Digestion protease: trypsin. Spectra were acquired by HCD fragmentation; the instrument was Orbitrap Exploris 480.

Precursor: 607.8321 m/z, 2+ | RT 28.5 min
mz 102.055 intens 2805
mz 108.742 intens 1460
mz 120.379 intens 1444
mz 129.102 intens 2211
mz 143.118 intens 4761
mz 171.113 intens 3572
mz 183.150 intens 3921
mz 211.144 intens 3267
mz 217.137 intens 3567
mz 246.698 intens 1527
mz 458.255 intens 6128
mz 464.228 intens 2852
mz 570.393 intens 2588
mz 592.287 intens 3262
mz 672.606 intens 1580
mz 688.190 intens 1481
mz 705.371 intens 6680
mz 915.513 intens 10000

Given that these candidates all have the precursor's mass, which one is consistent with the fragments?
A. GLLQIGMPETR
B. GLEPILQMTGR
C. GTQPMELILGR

Candidate B: GLEPILQMTGR. Matching b and y ions: 1 for A, 6 for B and 0 for C.

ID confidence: 99%
What each peak is: 915.513 is y8, 705.371 is y6, 458.255 is y8^2, 143.118 is a2, 183.150 is int. PI-CO, 171.113 is b2, 211.144 is int. PI, 592.287 is y5, 464.228 is y4, 102.055 is E immonium